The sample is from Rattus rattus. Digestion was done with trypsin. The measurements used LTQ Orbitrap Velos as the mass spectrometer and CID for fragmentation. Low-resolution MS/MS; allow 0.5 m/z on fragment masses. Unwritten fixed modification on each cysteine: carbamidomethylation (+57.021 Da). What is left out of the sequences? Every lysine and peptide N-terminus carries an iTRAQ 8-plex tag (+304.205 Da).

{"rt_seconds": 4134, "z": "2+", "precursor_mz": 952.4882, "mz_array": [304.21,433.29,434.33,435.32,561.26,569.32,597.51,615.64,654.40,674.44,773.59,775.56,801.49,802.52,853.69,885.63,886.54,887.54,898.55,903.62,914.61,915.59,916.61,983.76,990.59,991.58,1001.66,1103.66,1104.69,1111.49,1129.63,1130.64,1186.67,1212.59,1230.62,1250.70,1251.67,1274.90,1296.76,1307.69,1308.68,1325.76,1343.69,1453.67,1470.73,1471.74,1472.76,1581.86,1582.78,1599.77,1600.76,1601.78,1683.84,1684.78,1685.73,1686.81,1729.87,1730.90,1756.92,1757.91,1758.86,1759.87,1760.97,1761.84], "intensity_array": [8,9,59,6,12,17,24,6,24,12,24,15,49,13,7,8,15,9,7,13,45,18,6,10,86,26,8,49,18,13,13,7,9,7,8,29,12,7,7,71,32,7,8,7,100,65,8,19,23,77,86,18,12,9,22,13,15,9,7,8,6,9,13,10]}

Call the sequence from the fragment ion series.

The precursor appears at m/z 952.4882 with charge 2+; its neutral mass is 1902.962 Da.

Here is the y series, read from the C-terminus and starting from water plus a proton (19.018):
y2 304.21: +285.19 = a gap that could be E + R, or V + W
y3 433.29: +129.08 = E
y4 561.26: +127.97 = Q
y5 674.44: +113.18 = L/I
y6 775.56: +101.12 = T
y7 903.62: +128.06 = Q
y8 990.59: +86.97 = S
y9 1103.66: +113.07 = L/I
y10 1250.70: +147.04 = F
y11 1307.69: +56.99 = G
y12 1470.73: +163.04 = Y
End of the y ladder to MH+: 433.24 = E with the terminal +304.21

b series, read from the N-terminus, starting from a proton (1.007):
b1 434.33: +433.32 = E with the terminal +304.21
b2 597.51: +163.18 = Y
b3 654.40: +56.89 = G
b4 801.49: +147.09 = F
b5 914.61: +113.12 = L/I
b6 1001.66: +87.05 = S
b7 1129.63: +127.97 = Q
b8 1230.62: +100.99 = T
b9 1343.69: +113.07 = L/I
b11 1600.76: +257.07 = a gap that could be A + W, or C(+57.02) + P, or E + Q, or R + T
b12 1729.87: +129.11 = E
From the last b ion to the whole peptide (MH+, less water): 156.09 = R

The match is the peptide EYGFISQTLQEER. Its calculated mass is 1902.963 Da. The steps do not tell L from I, so the letters chosen there are not shown by the ladders.

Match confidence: 0.99
Assigned peaks: 1470.73 y12, 990.59 y8, 1600.76 b11, 1307.69 y11, 434.33 b1, 1103.66 y9, 801.49 b4, 914.61 b5, 1308.68 y11+i, 1250.70 y10, 991.58 y8+i, 597.51 b2, 654.40 b3, 1582.78 b11-H2O, 915.59 b5+i, 1104.69 y9+i, 1601.78 b11+i, 569.32 a2, 1729.87 b12, 775.56 y6, 886.54 a5 or y7-NH3, 802.52 b4+i, 903.62 y7, 1129.63 b7, 1251.67 y10+i, 674.44 y5, 561.26 y4, 433.29 y3, 1730.90 b12+i, 1343.69 b9, 1001.66 b6, 1230.62 b8, 304.21 y2, 1325.76 b9-H2O, 1212.59 b8-H2O, 1130.64 b7+i, 1453.67 y12-NH3, 435.32 b1+i